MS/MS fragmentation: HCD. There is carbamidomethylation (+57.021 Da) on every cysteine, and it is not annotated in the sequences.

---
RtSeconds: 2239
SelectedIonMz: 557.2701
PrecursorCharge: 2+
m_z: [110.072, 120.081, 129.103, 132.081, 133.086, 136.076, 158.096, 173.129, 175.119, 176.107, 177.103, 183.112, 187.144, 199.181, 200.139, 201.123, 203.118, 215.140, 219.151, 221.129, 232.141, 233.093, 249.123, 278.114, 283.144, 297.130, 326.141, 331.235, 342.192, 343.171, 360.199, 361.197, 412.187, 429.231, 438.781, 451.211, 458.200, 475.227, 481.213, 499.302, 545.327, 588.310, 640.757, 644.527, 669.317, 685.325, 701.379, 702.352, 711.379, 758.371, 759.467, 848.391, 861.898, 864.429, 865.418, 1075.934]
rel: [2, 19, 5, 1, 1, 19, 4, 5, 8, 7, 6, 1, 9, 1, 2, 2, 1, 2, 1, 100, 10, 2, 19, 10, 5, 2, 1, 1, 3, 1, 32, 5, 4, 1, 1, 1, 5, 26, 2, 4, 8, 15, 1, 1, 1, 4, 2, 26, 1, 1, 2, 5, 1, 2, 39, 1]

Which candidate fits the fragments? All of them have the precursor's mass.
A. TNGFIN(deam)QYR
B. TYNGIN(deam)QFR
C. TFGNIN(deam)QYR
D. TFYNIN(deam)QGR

Which one? D, TFYNIN(deam)QGR.

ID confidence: very high
Annotation:
175.119 → y1
232.141 → y2
360.199 → y3
475.227 → y4
588.310 → y5
702.352 → y6
865.418 → y7
249.123 → b2
412.187 → b3
343.171 → y3-17
458.200 → y4-17
685.325 → y6-17
848.391 → y7-17
221.129 → a2
278.114 → internal YN
120.081 → immonium F
136.076 → immonium Y